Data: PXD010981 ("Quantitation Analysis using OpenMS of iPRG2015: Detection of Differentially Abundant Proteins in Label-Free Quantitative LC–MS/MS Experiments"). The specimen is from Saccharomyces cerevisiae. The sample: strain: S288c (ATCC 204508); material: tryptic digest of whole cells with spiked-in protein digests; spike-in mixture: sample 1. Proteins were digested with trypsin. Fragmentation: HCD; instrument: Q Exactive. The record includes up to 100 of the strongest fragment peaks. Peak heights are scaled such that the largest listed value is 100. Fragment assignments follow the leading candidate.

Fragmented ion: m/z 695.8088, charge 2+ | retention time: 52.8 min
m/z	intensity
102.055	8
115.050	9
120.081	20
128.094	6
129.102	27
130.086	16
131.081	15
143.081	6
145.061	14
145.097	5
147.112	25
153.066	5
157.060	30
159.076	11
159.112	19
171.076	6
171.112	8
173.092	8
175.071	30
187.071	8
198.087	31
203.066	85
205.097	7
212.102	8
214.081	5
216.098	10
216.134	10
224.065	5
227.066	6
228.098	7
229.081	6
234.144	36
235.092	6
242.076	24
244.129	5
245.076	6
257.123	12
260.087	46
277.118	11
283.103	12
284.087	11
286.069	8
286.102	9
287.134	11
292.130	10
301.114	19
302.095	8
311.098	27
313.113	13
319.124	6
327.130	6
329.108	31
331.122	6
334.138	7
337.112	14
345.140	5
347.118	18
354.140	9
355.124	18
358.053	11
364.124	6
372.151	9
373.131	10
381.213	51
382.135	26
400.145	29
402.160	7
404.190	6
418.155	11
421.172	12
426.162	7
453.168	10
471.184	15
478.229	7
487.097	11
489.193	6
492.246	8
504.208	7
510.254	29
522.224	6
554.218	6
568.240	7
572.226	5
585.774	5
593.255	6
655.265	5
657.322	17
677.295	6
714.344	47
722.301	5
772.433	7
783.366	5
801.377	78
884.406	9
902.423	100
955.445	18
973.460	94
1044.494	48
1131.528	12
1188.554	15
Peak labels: 102.06 = imm E; 120.08 = imm F; 129.10 = y1-H2O; 130.09 = y1-NH3; 131.08 = int(SA-CO); 143.08 = int(AA); 145.06 = int(GS); 145.10 = int(AT-CO); 147.11 = y1; 159.08 = int(SA); 173.09 = int(AT); 175.07 = a2; 198.09 = int(GSA-H2O); 203.07 = b2; 205.10 = int(GF); 216.10 = int(GSA); 216.13 = y2-H2O; 234.14 = y2; 242.08 = b3-H2O; 244.13 = int(AAT); 260.09 = b3; 277.12 = int(FE); 287.13 = int(GSAA); 292.13 = int(SGF); 319.12 = a4; 329.11 = b4-H2O; 331.12 = int(DGSA); 334.14 = int(GFE); 347.12 = b4; 381.21 = y3; 400.15 = b5-H2O; 418.16 = b5; 421.17 = int(SGFE); 471.18 = b6-H2O; 478.23 = y9-H2O^2; 489.19 = b6; 492.25 = y4-H2O; 510.25 = y4; 572.23 = b7-H2O; 585.77 = y12-H2O^2; 657.32 = y5; 714.34 = y6; 783.37 = y7-H2O; 801.38 = y7; 884.41 = y8-H2O; 902.42 = y8; 955.45 = y9-H2O; 973.46 = y9; 1044.49 = y10; 1131.53 = y11; 1188.55 = y12
Plausible peptides:
- SDGSAATSGFEFSK 0.99
Mods: none; Cleavages seen: 12 of 13; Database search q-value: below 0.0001; Protein match: 26S proteasome regulatory subunit RPN1 (RPN1, P38764); Residues: 184-197; Protein's organism: Saccharomyces cerevisiae; Observed mass: 1389.603 Da; Stretches of unproven order: S1-D2